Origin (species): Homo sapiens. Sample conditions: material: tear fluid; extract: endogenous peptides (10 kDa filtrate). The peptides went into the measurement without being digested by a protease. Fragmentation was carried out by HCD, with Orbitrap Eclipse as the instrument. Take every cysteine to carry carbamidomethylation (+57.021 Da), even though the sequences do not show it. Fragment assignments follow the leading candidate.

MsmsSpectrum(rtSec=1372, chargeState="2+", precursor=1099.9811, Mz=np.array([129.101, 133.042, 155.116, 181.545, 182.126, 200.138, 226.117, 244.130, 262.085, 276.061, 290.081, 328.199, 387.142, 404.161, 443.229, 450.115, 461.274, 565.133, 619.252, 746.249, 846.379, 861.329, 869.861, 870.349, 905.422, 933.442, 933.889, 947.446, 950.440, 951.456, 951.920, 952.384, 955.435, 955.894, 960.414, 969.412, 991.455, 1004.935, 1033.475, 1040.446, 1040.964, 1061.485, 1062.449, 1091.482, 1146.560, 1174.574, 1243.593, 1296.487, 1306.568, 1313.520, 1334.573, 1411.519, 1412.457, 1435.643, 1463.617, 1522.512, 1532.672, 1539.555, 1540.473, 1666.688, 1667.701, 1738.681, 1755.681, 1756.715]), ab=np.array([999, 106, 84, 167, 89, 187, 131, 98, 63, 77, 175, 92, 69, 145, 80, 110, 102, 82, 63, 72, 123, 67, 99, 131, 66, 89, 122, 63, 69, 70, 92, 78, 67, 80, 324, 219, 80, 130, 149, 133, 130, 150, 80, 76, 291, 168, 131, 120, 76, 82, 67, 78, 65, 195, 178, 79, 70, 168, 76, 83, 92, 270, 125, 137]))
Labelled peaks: 461.274 is y5; 1756.715 is y15; 200.138 is b2; 328.199 is b3; 443.229 is b4; 846.379 is b7; 1061.485 is b9; 1174.574 is b10; 1334.573 is b11; 1463.617 is b12; 1738.681 is b14; 869.861 is b14²⁺; 933.889 is b15²⁺; 969.412 is b16²⁺; 1004.935 is b17²⁺; 1040.446 is b18²⁺; 244.130 is y3-H2O; 870.349 is y15-NH3²⁺; 182.126 is b2-H2O; 861.329 is b14-NH3²⁺; 960.414 is b16-H2O²⁺; 1033.475 is a9; 1146.560 is a10; 1435.643 is a12; 1091.482 is precursor-NH3²⁺; 404.161 is int CDK; 565.133 is int CECD; 133.042 is Imm-C(cam)
Best candidate: AKQDSCRSQLCECDKAAAT
Confidence: almost certain, 98%
Runners-up: n/a
Mods: only the fixed ones
Monoisotopic mass: 2197.9514 Da
Error: -1.7 ppm
Explained intensity: 49%
Source protein: Phospholipase A2, membrane associated (PLA2G2A, P14555)
Location: 98-116
Measured neutral mass: 2197.948 Da
Order not shown by the fragments: A1-K2, S5-R7, S8-Q9, C13-D14